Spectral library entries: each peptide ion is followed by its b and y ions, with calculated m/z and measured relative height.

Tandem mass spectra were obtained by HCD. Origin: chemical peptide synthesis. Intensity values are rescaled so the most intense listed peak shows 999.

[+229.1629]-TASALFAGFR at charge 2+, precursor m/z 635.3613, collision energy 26
175.1190	999	y_1
331.2179	739	b_1
379.2088	135	y_3
402.2550	406	b_2
450.2459	94	y_4
489.2870	270	b_3
560.3242	333	b_4
597.3143	250	y_5
673.4082	884	b_5
710.3984	219	y_6
781.4355	219	y_7
820.4766	697	b_6
868.4676	520	y_8
891.5137	801	b_7
939.5047	801	y_9
948.5352	833	b_8
1095.6036	603	b_9

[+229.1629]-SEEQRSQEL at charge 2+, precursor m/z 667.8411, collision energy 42
132.1019	254	y_1
317.2022	333	b_1
430.2272	396	b_5++
446.2448	619	b_2
537.7725	143	b_7++
575.2874	999	b_3
602.2938	238	b_8++
632.3362	159	y_5
703.3460	412	b_4
760.3948	523	y_6
889.4374	301	y_7
1018.4800	174	y_8

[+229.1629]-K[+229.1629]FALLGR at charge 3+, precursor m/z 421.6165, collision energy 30
175.1190	410	y_1
232.1404	60	y_2
294.2177	210	b_1++
345.2245	80	y_3
367.7519	210	b_2++
403.2704	999	b_3++
458.3085	120	y_4
459.8125	869	b_4++
516.3545	569	b_5++
529.3456	150	y_5
544.8652	410	b_6++
676.4141	300	y_6
805.5336	30	b_3

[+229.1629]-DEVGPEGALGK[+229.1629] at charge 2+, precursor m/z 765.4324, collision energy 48
345.1971	999	b_1
376.2757	160	y_1
433.2972	290	y_2
474.2397	889	b_2
546.3813	110	y_3
573.3082	170	b_3
617.4184	30	y_4
630.3297	150	b_4
674.4398	70	y_5
727.3824	10	b_5
803.4824	20	y_6
856.4250	50	b_6
900.5352	30	y_7
913.4465	70	b_7
957.5566	40	y_8
984.4836	30	b_8

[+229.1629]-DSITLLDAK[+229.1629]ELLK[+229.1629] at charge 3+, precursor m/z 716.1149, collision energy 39
345.1971	509	b_1
376.2757	539	y_1
432.2292	569	b_2
489.3598	300	y_2
544.8758	110	y_5++
545.3132	400	b_3
580.3943	999	y_6++
602.4438	230	y_3
637.9078	100	y_7++
646.3609	539	b_4
694.4499	140	y_8++
708.4291	130	b_9++
731.4865	310	y_4
750.9919	100	y_9++
759.4450	470	b_5
772.9504	280	b_10++
801.5157	150	y_10++
829.4925	160	b_11++
858.0578	30	y_11++
872.5291	240	b_6
886.0345	110	b_12++
901.5738	110	y_12++
987.5560	729	b_7
1058.5931	120	b_8
1088.7444	60	y_5
1159.7815	80	y_6
1274.8083	80	y_7
1602.0242	40	y_10

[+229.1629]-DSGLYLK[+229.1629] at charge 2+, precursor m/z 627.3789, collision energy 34
345.1971	769	b_1
376.2757	999	y_1
432.2292	240	b_2
489.2506	330	b_3
489.3598	450	y_2
602.3347	659	b_4
652.4232	509	y_3
765.3980	569	b_5
822.5287	190	y_5
878.4821	290	b_6
909.5607	380	y_6

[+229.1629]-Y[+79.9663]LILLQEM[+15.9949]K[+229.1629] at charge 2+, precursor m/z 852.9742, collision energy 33
376.2757	390	y_1
473.1999	490	b_1
523.3112	160	y_2
586.2839	460	b_2
652.3537	160	y_3
699.3680	729	b_3
780.4123	230	y_4
812.4521	999	b_4
893.4964	180	y_5
925.5361	370	b_5
1006.5804	140	y_6
1053.5947	170	b_6
1119.6646	70	y_7
1182.6373	130	b_7
1232.7485	60	y_8
1329.6727	20	b_8

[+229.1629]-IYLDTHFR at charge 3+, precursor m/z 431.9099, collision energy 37
175.1190	350	y_1
230.1268	619	y_3++
280.6506	170	y_4++
322.1874	819	y_2
338.1641	20	y_5++
343.2543	999	b_1
459.2463	360	y_3
506.3176	949	b_2
560.2939	300	y_4
619.4017	170	b_3
675.3209	240	y_5
734.4286	370	b_4
788.4050	30	y_6
835.4763	20	b_5
951.4683	30	y_7

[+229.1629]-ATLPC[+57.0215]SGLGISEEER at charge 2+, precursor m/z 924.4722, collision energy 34
175.1190	370	y_1
301.2073	539	b_1
304.1616	400	y_2
402.2550	999	b_2
433.2041	150	y_3
515.3391	809	b_3
562.2467	20	y_4
612.3918	20	b_4
649.2787	60	y_5
667.3063	40	y_12++
762.3629	20	y_6
772.4225	40	b_5
819.3843	60	y_7
859.4545	30	b_6
916.4760	140	b_7
932.4683	20	y_8
989.4898	40	y_9
1029.5601	40	b_8
1076.5219	40	y_10
1086.5815	40	b_9
1199.6655	30	b_10
1236.5525	20	y_11
1333.6052	250	y_12
1446.6893	20	y_13
1547.7369	20	y_14